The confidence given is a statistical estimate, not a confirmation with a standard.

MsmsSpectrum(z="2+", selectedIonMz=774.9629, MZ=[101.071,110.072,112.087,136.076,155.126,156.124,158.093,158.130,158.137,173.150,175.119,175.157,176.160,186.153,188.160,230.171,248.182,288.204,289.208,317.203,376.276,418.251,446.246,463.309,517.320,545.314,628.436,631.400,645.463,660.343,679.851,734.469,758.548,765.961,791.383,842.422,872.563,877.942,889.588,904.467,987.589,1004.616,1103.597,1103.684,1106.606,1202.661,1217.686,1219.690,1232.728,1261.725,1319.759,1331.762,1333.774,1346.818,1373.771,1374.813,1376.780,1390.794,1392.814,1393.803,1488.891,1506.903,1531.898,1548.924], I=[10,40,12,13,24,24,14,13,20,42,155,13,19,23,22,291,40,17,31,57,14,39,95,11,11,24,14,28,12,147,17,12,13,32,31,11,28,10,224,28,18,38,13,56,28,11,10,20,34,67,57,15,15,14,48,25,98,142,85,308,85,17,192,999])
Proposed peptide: [TMT6plex]-SEVDMLK[TMT6plex]IR [0.99]
Theoretical neutral mass: 1547.9111 Da | Precursor mass error: +0.1 ppm | Share of listed intensity explained: 62% | Backbone bonds with an ion: 8 of 8 | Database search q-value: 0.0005 | Precursor neutral mass: 1547.911 Da
Peak identities: Imm-R-NH3 112.087, y1-NH3 158.093, y1 175.119, tag ion 230.171, y2 288.204, a1 289.208, b1 317.203, a2 418.251, b2 446.246, a3 517.320, b3 545.314, y3-NH3 628.436, y3 645.463, b4 660.343, y4 758.548, precursor-H2O^2+ 765.961, b5 791.383, y5-NH3 872.563, y5 889.588, b6 904.467, y6-NH3 987.589, y6 1004.616, y7 1103.684, y8 1232.728, b7 1261.725, a8 1346.818, b8 1374.813, precursor 1548.924

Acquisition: The sample was obtained from Homo sapiens. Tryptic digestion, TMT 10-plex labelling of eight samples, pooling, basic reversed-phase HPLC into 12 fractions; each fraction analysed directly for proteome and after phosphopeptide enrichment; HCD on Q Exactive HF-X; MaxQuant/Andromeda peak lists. Experimental condition: strain: iPSC line with NKX2-1 GFP and SFTPC tdTomato reporters; material: iPSC-derived alveolar epithelial type 2 cells; genotype: doxycycline-inducible KRAS G12D in AAVS1; extract: whole proteome; tmt mix: doxycycline vs vehicle. The proteins were cleaved with trypsin. The data come from Q Exactive HF-X. These are deconvoluted peaks, so an ion of higher charge, the precursor included, can appear at its 1+ m/z.